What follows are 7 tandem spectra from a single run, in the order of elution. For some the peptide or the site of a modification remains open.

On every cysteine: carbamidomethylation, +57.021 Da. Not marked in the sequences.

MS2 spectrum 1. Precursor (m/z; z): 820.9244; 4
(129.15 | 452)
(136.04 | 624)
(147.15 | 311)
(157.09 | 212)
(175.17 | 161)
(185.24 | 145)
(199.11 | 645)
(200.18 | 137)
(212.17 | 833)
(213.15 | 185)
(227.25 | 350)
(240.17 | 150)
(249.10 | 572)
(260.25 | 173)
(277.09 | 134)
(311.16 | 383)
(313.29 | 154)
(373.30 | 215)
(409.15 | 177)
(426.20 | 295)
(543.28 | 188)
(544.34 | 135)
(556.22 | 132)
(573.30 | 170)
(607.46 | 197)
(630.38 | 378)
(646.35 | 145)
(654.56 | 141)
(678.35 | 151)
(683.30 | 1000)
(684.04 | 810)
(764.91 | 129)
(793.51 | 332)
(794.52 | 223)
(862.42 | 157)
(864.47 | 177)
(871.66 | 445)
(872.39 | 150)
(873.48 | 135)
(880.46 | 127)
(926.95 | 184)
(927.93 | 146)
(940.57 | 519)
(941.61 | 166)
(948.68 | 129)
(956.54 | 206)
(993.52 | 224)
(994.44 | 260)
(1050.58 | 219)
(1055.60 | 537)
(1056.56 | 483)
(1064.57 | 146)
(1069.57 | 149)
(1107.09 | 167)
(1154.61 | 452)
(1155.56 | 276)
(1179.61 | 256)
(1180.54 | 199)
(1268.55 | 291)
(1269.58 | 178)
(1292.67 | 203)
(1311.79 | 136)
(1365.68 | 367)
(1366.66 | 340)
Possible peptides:
1) LLLEKPDM[Oxidation]LLLDEPTNHLDAESVAW[Trp->Kynurenin]LER (highly likely)
Elemental formula: C145H234N36O48S | Error: -0.4 ppm | Matched intensity: 22% | Order not fixed by the main ion series: L3-M8, L10-E13, P14-H17, A20-E21, S22-V23, W25-E27
Peak assignments:
(129.15 | 452) ?
(136.04 | 624) ?
(147.15 | 311) ?
(157.09 | 212) y1-H2O
(175.17 | 161) y1
(185.24 | 145) ?
(199.11 | 645) a2
(200.18 | 137) ?
(212.17 | 833) ?
(213.15 | 185) ?
(227.25 | 350) b2
(240.17 | 150) ?
(249.10 | 572) ?
(260.25 | 173) ?
(277.09 | 134) ?
(311.16 | 383) ?
(313.29 | 154) ?
(373.30 | 215) ?
(409.15 | 177) ?
(426.20 | 295) ?
(543.28 | 188) ?
(544.34 | 135) ?
(556.22 | 132) ?
(573.30 | 170) ?
(607.46 | 197) y4
(630.38 | 378) ?
(646.35 | 145) ?
(654.56 | 141) ?
(678.35 | 151) y5
(683.30 | 1000) ?
(684.04 | 810) ?
(764.91 | 129) ?
(793.51 | 332) ?
(794.52 | 223) ?
(862.42 | 157) ?
(864.47 | 177) y7
(871.66 | 445) y15^2
(872.39 | 150) ?
(873.48 | 135) ?
(880.46 | 127) ?
(926.95 | 184) b16^2 or y16-H2O^2
(927.93 | 146) ?
(940.57 | 519) ?
(941.61 | 166) ?
(948.68 | 129) ?
(956.54 | 206) b8
(993.52 | 224) y8 or y17^2
(994.44 | 260) ?
(1050.58 | 219) ?
(1055.60 | 537) ?
(1056.56 | 483) ?
(1064.57 | 146) y9
(1069.57 | 149) b9
(1107.09 | 167) ?
(1154.61 | 452) ?
(1155.56 | 276) ?
(1179.61 | 256) y10
(1180.54 | 199) y10 iso1
(1268.55 | 291) ?
(1269.58 | 178) ?
(1292.67 | 203) y11
(1311.79 | 136) ?
(1365.68 | 367) ?
(1366.66 | 340) ?

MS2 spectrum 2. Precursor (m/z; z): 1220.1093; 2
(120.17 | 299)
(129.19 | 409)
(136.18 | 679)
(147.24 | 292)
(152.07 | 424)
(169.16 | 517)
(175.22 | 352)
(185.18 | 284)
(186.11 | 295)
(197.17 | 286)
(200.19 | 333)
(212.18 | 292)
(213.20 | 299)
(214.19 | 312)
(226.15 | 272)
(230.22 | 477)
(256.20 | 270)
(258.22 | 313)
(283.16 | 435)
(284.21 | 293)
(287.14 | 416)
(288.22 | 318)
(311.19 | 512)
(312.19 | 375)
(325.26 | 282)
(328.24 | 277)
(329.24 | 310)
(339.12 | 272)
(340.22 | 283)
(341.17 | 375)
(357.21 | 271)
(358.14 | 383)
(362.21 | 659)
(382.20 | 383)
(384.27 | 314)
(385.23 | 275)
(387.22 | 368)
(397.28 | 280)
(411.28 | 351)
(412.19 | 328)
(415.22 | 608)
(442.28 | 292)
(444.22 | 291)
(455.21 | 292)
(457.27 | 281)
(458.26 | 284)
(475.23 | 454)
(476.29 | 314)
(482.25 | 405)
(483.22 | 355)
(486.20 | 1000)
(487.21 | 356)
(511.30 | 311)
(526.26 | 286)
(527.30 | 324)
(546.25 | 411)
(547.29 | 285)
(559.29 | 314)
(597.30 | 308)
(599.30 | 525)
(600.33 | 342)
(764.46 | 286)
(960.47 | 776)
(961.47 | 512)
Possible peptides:
1) TQGAAAFEGAVIAYEPVW[Dioxidation]AIGTGK (about even)
Peak assignments:
(120.17 | 299) imm(F)
(129.19 | 409) ?
(136.18 | 679) imm(Y)
(147.24 | 292) y1
(152.07 | 424) ?
(169.16 | 517) ?
(175.22 | 352) ?
(185.18 | 284) ?
(186.11 | 295) y2-H2O
(197.17 | 286) ?
(200.19 | 333) ?
(212.18 | 292) b2-H2O
(213.20 | 299) b2-NH3
(214.19 | 312) ?
(226.15 | 272) ?
(230.22 | 477) b2
(256.20 | 270) ?
(258.22 | 313) ?
(283.16 | 435) ?
(284.21 | 293) ?
(287.14 | 416) b3
(288.22 | 318) ?
(311.19 | 512) ?
(312.19 | 375) ?
(325.26 | 282) ?
(328.24 | 277) ?
(329.24 | 310) ?
(339.12 | 272) ?
(340.22 | 283) b4-H2O
(341.17 | 375) ?
(357.21 | 271) ?
(358.14 | 383) b4
(362.21 | 659) y4
(382.20 | 383) ?
(384.27 | 314) ?
(385.23 | 275) ?
(387.22 | 368) ?
(397.28 | 280) ?
(411.28 | 351) ?
(412.19 | 328) ?
(415.22 | 608) ?
(442.28 | 292) ?
(444.22 | 291) ?
(455.21 | 292) ?
(457.27 | 281) y5-H2O
(458.26 | 284) y5-NH3
(475.23 | 454) y5
(476.29 | 314) ?
(482.25 | 405) b6-H2O
(483.22 | 355) ?
(486.20 | 1000) ?
(487.21 | 356) ?
(511.30 | 311) ?
(526.26 | 286) ?
(527.30 | 324) ?
(546.25 | 411) y6
(547.29 | 285) ?
(559.29 | 314) ?
(597.30 | 308) ?
(599.30 | 525) ?
(600.33 | 342) ?
(764.46 | 286) y7
(960.47 | 776) y9
(961.47 | 512) y9 iso1

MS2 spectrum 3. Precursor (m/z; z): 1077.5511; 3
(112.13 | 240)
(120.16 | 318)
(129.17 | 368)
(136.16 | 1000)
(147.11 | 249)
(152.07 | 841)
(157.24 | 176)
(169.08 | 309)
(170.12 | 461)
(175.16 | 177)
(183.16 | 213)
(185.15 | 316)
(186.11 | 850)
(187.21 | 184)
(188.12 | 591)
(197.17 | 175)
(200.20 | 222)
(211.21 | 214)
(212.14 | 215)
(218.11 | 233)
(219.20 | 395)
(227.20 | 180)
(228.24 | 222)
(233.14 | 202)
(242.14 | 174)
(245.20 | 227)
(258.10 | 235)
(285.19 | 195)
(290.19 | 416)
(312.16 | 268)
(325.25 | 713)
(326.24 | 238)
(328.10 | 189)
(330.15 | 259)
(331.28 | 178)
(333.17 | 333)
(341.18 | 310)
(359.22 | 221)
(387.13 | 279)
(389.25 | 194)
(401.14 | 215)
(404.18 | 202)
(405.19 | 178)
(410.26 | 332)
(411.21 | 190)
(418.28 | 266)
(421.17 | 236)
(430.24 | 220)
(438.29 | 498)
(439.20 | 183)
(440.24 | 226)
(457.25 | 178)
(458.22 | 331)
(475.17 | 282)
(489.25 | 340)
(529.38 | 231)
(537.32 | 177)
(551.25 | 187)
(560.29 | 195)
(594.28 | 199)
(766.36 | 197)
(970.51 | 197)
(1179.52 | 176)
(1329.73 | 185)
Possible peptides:
1) GQFAAVPLNILGDKTTADYVDAGYW[Trp->Kynurenin]AASAIK (less likely)
Peak assignments:
(112.13 | 240) ?
(120.16 | 318) imm(F)
(129.17 | 368) y1-H2O
(136.16 | 1000) imm(Y)
(147.11 | 249) y1
(152.07 | 841) ?
(157.24 | 176) ?
(169.08 | 309) b2-NH3
(170.12 | 461) ?
(175.16 | 177) ?
(183.16 | 213) ?
(185.15 | 316) ?
(186.11 | 850) b2
(187.21 | 184) ?
(188.12 | 591) ?
(197.17 | 175) ?
(200.20 | 222) ?
(211.21 | 214) ?
(212.14 | 215) ?
(218.11 | 233) ?
(219.20 | 395) ?
(227.20 | 180) ?
(228.24 | 222) ?
(233.14 | 202) ?
(242.14 | 174) y2-H2O
(245.20 | 227) y5^2
(258.10 | 235) ?
(285.19 | 195) ?
(290.19 | 416) ?
(312.16 | 268) ?
(325.25 | 713) ?
(326.24 | 238) ?
(328.10 | 189) ?
(330.15 | 259) ?
(331.28 | 178) y3
(333.17 | 333) b3
(341.18 | 310) ?
(359.22 | 221) ?
(387.13 | 279) b4-NH3
(389.25 | 194) ?
(401.14 | 215) ?
(404.18 | 202) b4
(405.19 | 178) ?
(410.26 | 332) ?
(411.21 | 190) ?
(418.28 | 266) y4
(421.17 | 236) ?
(430.24 | 220) ?
(438.29 | 498) ?
(439.20 | 183) ?
(440.24 | 226) ?
(457.25 | 178) b5-H2O or y8^2
(458.22 | 331) b5-NH3
(475.17 | 282) b5
(489.25 | 340) y5
(529.38 | 231) ?
(537.32 | 177) ?
(551.25 | 187) ?
(560.29 | 195) y6
(594.28 | 199) ?
(766.36 | 197) b8-H2O
(970.51 | 197) y9
(1179.52 | 176) ?
(1329.73 | 185) ?

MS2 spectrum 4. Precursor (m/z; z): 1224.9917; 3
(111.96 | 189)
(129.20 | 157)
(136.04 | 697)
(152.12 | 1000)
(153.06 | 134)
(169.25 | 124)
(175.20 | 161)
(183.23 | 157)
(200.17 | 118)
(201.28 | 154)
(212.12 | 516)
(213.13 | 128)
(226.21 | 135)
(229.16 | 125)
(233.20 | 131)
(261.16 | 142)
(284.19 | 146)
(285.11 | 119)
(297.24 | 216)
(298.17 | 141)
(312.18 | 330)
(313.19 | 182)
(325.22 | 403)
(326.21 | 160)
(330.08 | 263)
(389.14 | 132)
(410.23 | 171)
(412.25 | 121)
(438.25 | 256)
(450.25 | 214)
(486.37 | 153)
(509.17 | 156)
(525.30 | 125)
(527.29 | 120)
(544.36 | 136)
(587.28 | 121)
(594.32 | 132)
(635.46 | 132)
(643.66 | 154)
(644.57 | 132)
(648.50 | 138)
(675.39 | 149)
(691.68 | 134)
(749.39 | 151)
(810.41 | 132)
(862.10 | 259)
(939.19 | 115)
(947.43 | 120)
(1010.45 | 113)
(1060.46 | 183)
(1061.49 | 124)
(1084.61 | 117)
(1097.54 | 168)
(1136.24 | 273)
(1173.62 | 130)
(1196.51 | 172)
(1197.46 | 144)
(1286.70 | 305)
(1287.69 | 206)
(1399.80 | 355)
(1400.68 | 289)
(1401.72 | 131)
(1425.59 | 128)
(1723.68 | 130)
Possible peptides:
1) DISPQAPTHILIIPNILIPTVNDVSAEHEQALGR isolated at M+1 (about even)
2) DISPQAPTHILIIPN[Deamidated]ILIPTVNDVSAEHEQALGR (less likely)
3) DISPQAPTHILIIPNILIPTVN[Deamidated]DVSAEHEQALGR (less likely)
Peak assignments (first sequence):
(111.96 | 189) ?
(129.20 | 157) ?
(136.04 | 697) ?
(152.12 | 1000) ?
(153.06 | 134) ?
(169.25 | 124) ?
(175.20 | 161) y1
(183.23 | 157) ?
(200.17 | 118) ?
(201.28 | 154) ?
(212.12 | 516) b2-NH3
(213.13 | 128) ?
(226.21 | 135) ?
(229.16 | 125) b2
(233.20 | 131) ?
(261.16 | 142) ?
(284.19 | 146) ?
(285.11 | 119) ?
(297.24 | 216) ?
(298.17 | 141) ?
(312.18 | 330) ?
(313.19 | 182) ?
(325.22 | 403) ?
(326.21 | 160) ?
(330.08 | 263) ?
(389.14 | 132) ?
(410.23 | 171) ?
(412.25 | 121) ?
(438.25 | 256) ?
(450.25 | 214) ?
(486.37 | 153) ?
(509.17 | 156) ?
(525.30 | 125) ?
(527.29 | 120) y5-NH3
(544.36 | 136) y5
(587.28 | 121) b11^2
(594.32 | 132) b6-H2O
(635.46 | 132) ?
(643.66 | 154) ?
(644.57 | 132) ?
(648.50 | 138) ?
(675.39 | 149) ?
(691.68 | 134) ?
(749.39 | 151) b14^2
(810.41 | 132) y7 or b8
(862.10 | 259) y16^2
(939.19 | 115) ?
(947.43 | 120) b9
(1010.45 | 113) y9
(1060.46 | 183) b10
(1061.49 | 124) b10 iso1
(1084.61 | 117) ?
(1097.54 | 168) y10
(1136.24 | 273) ?
(1173.62 | 130) b11
(1196.51 | 172) y11
(1197.46 | 144) y11 iso1
(1286.70 | 305) b12
(1287.69 | 206) b12 iso1
(1399.80 | 355) b13
(1400.68 | 289) b13 iso1
(1401.72 | 131) ?
(1425.59 | 128) y13
(1723.68 | 130) ?

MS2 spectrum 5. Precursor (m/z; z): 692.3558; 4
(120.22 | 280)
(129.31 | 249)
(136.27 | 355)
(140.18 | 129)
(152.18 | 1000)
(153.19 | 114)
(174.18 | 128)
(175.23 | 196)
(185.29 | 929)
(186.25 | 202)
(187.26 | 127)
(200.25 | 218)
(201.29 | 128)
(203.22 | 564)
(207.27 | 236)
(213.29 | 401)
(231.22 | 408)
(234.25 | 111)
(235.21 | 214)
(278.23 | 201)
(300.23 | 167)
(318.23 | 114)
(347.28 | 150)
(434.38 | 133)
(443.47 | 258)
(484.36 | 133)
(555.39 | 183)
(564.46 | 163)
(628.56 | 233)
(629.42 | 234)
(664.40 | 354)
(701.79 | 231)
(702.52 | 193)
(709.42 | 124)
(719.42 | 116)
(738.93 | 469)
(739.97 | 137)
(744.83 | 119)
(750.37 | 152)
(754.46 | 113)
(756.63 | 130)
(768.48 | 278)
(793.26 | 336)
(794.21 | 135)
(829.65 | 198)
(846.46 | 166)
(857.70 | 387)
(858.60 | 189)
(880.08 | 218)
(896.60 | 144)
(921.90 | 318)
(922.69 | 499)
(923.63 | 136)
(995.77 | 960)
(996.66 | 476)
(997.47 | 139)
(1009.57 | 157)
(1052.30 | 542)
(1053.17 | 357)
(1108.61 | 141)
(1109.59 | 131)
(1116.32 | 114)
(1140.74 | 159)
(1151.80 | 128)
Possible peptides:
1) LVSWYDN[Deamidated]ETGYSNKVLDLIAHISK (about even)
2) LVSWYDNETGYSNKVLDLIAHISK isolated at M+1 (less likely)
Peak assignments (first sequence):
(120.22 | 280) ?
(129.31 | 249) ?
(136.27 | 355) imm(Y)
(140.18 | 129) ?
(152.18 | 1000) ?
(153.19 | 114) ?
(174.18 | 128) y3^2
(175.23 | 196) ?
(185.29 | 929) a2
(186.25 | 202) ?
(187.26 | 127) ?
(200.25 | 218) ?
(201.29 | 128) ?
(203.22 | 564) ?
(207.27 | 236) ?
(213.29 | 401) b2
(231.22 | 408) ?
(234.25 | 111) y2
(235.21 | 214) ?
(278.23 | 201) y5^2
(300.23 | 167) b3
(318.23 | 114) ?
(347.28 | 150) y3
(434.38 | 133) ?
(443.47 | 258) ?
(484.36 | 133) y4
(555.39 | 183) y5
(564.46 | 163) ?
(628.56 | 233) ?
(629.42 | 234) ?
(664.40 | 354) ?
(701.79 | 231) ?
(702.52 | 193) ?
(709.42 | 124) ?
(719.42 | 116) y13^2
(738.93 | 469) ?
(739.97 | 137) ?
(744.83 | 119) ?
(750.37 | 152) ?
(754.46 | 113) ?
(756.63 | 130) ?
(768.48 | 278) ?
(793.26 | 336) ?
(794.21 | 135) ?
(829.65 | 198) y15^2
(846.46 | 166) ?
(857.70 | 387) ?
(858.60 | 189) ?
(880.08 | 218) ?
(896.60 | 144) y8
(921.90 | 318) ?
(922.69 | 499) ?
(923.63 | 136) ?
(995.77 | 960) ?
(996.66 | 476) ?
(997.47 | 139) ?
(1009.57 | 157) y9
(1052.30 | 542) ?
(1053.17 | 357) ?
(1108.61 | 141) y10
(1109.59 | 131) ?
(1116.32 | 114) ?
(1140.74 | 159) ?
(1151.80 | 128) ?

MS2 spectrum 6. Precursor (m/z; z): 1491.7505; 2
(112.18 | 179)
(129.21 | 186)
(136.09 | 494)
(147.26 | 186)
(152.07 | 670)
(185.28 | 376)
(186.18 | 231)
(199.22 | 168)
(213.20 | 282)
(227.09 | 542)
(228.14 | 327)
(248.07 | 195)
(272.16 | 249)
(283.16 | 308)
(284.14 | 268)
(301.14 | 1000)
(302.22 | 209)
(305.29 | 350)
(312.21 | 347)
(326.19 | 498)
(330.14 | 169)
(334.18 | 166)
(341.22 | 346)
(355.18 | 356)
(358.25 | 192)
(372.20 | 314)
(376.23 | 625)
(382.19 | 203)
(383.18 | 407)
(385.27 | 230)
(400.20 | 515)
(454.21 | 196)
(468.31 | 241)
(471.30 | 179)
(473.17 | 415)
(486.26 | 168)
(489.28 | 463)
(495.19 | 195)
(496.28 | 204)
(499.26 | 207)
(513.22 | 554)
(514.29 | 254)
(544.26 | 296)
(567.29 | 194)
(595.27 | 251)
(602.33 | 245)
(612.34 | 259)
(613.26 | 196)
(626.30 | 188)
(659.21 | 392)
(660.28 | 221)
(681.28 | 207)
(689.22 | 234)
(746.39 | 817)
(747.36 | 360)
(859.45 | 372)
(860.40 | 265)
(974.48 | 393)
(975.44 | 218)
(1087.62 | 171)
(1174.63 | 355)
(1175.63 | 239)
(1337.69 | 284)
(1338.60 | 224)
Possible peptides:
1) IVQGDVPEVM[Oxidation]ADCTIYSLDIGSLLAGTK isolated at M+1 (almost certain)
Elemental formula: C129H213N31O45S2 | Matched intensity: 46% | Order not fixed by the main ion series: I1-V2, G4-D5, P7-I15, G21-S22
Peak assignments:
(112.18 | 179) ?
(129.21 | 186) ?
(136.09 | 494) imm(Y)
(147.26 | 186) y1
(152.07 | 670) ?
(185.28 | 376) ?
(186.18 | 231) ?
(199.22 | 168) ?
(213.20 | 282) b2
(227.09 | 542) ?
(228.14 | 327) ?
(248.07 | 195) y2
(272.16 | 249) ?
(283.16 | 308) ?
(284.14 | 268) ?
(301.14 | 1000) ?
(302.22 | 209) ?
(305.29 | 350) y3
(312.21 | 347) ?
(326.19 | 498) ?
(330.14 | 169) ?
(334.18 | 166) ?
(341.22 | 346) b3
(355.18 | 356) ?
(358.25 | 192) y4-H2O
(372.20 | 314) ?
(376.23 | 625) y4
(382.19 | 203) ?
(383.18 | 407) ?
(385.27 | 230) ?
(400.20 | 515) ?
(454.21 | 196) ?
(468.31 | 241) ?
(471.30 | 179) y5-H2O
(473.17 | 415) ?
(486.26 | 168) ?
(489.28 | 463) y5
(495.19 | 195) b5-H2O
(496.28 | 204) b5-NH3
(499.26 | 207) ?
(513.22 | 554) b5
(514.29 | 254) b5 iso1
(544.26 | 296) ?
(567.29 | 194) ?
(595.27 | 251) b6-NH3
(602.33 | 245) y6
(612.34 | 259) b6
(613.26 | 196) ?
(626.30 | 188) ?
(659.21 | 392) ?
(660.28 | 221) ?
(681.28 | 207) a7
(689.22 | 234) ?
(746.39 | 817) y8
(747.36 | 360) y8 iso1
(859.45 | 372) y9
(860.40 | 265) y9 iso1
(974.48 | 393) y10
(975.44 | 218) y10 iso1
(1087.62 | 171) y11
(1174.63 | 355) y12
(1175.63 | 239) y12 iso1
(1337.69 | 284) y13
(1338.60 | 224) y13 iso1

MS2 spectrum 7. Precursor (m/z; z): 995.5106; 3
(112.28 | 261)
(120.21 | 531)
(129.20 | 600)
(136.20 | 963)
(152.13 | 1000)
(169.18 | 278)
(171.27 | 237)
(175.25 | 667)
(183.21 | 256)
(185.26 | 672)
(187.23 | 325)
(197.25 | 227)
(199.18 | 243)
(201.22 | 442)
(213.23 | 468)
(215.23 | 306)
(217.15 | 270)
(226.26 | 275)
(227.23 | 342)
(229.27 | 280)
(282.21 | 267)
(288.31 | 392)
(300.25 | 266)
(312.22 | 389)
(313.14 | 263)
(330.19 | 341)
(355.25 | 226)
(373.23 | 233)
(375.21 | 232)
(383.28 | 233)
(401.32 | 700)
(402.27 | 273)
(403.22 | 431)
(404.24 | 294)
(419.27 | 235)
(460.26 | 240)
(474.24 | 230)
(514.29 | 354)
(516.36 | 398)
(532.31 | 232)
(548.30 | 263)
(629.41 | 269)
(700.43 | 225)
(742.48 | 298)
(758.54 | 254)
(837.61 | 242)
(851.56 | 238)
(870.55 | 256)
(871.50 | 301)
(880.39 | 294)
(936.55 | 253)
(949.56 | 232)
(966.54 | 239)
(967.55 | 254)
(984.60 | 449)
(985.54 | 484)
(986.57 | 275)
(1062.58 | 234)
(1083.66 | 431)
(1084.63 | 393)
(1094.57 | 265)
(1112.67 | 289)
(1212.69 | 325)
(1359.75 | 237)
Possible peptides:
1) LTN[Deamidated]GFEVTSYIGGEGHNLQEHSVILIR (highly likely)
Elemental formula: C132H206N36O43 | Error: +2.0 ppm | Matched intensity: 37% | Order not fixed by the main ion series: L1-T2, G4-Y10, I11-G12, G13-E14, G15-L18, S22-V23
Peak assignments:
(112.28 | 261) ?
(120.21 | 531) imm(F)
(129.20 | 600) ?
(136.20 | 963) imm(Y)
(152.13 | 1000) ?
(169.18 | 278) ?
(171.27 | 237) ?
(175.25 | 667) y1
(183.21 | 256) ?
(185.26 | 672) ?
(187.23 | 325) a2
(197.25 | 227) b2-H2O
(199.18 | 243) ?
(201.22 | 442) y3^2
(213.23 | 468) ?
(215.23 | 306) b2
(217.15 | 270) ?
(226.26 | 275) ?
(227.23 | 342) ?
(229.27 | 280) ?
(282.21 | 267) ?
(288.31 | 392) y2
(300.25 | 266) ?
(312.22 | 389) b3-H2O
(313.14 | 263) ?
(330.19 | 341) b3
(355.25 | 226) ?
(373.23 | 233) ?
(375.21 | 232) ?
(383.28 | 233) y3-H2O
(401.32 | 700) y3
(402.27 | 273) ?
(403.22 | 431) ?
(404.24 | 294) ?
(419.27 | 235) y7^2
(460.26 | 240) ?
(474.24 | 230) ?
(514.29 | 354) y4
(516.36 | 398) ?
(532.31 | 232) ?
(548.30 | 263) ?
(629.41 | 269) ?
(700.43 | 225) y6
(742.48 | 298) ?
(758.54 | 254) y13^2
(837.61 | 242) y7
(851.56 | 238) y15^2
(870.55 | 256) ?
(871.50 | 301) ?
(880.39 | 294) ?
(936.55 | 253) y17^2
(949.56 | 232) y8-NH3
(966.54 | 239) y8
(967.55 | 254) ?
(984.60 | 449) ?
(985.54 | 484) ?
(986.57 | 275) ?
(1062.58 | 234) ?
(1083.66 | 431) ?
(1084.63 | 393) ?
(1094.57 | 265) y9
(1112.67 | 289) ?
(1212.69 | 325) ?
(1359.75 | 237) ?

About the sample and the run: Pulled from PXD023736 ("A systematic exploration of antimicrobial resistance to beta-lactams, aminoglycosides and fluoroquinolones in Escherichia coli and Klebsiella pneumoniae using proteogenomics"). The sample derives from Escherichia coli. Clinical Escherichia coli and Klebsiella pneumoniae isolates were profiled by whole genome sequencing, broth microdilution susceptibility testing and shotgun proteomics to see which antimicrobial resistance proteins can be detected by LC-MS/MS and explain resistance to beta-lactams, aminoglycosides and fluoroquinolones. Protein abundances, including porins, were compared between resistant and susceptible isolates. Sample details: material: cell pellet; medium: Mueller-Hinton II broth; time: overnight culture. enzyme=trypsin. Fragmentation by HCD; spectra measured on Orbitrap Fusion Lumos. The fragment scans are low resolution (about ±0.5 m/z).